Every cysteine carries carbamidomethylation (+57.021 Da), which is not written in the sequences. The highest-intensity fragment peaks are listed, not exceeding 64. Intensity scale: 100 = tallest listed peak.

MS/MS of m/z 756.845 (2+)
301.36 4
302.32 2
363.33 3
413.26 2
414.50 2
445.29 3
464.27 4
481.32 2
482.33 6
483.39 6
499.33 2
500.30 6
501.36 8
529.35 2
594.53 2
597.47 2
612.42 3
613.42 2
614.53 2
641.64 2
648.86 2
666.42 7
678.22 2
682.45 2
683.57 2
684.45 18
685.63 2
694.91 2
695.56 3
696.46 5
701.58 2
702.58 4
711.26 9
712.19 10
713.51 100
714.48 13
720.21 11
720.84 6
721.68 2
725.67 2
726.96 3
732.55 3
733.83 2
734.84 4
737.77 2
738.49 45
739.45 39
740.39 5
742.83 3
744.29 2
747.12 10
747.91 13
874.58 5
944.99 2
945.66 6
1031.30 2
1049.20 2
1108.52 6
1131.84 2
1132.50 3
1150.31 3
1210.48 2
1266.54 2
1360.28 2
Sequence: MDGTYACSYTPLK[Label:13C(6)] (0.85) or other (0.15)
Modifications: a heavy SILAC label on K13 | Theoretical neutral mass: 1511.6732 Da | Source protein: Filamin-B (Flnb, Q80X90) | Order taken from the database: M1-T4, C7-Y9, P11-K13
Ions assigned:
* 747.91 = prec-18(2+)
* 945.66 = y8
* 1108.52 = y9
* 874.58 = y7
* 696.46 = y6-18
* 464.27 = y4
* 1150.31 = b10
* 1132.50 = b10-18
* 363.33 = y3
* 1031.30 = b9-18

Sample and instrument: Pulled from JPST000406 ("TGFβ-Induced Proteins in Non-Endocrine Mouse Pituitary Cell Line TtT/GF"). Origin (species): Mus musculus. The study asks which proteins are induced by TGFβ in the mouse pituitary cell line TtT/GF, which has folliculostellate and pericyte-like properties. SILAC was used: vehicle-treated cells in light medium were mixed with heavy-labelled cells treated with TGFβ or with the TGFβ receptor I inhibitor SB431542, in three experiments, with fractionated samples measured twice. Experimental condition: strain: TtT/GF; material: cultured cells; silac mix: vehicle (light) and SB431542 TGFβ receptor I inhibitor (heavy); fraction: fraction 6. Digestion of the proteins employed trypsin. These spectra were measured on LTQ Orbitrap. Fragment m/z values are accurate only to about 0.5.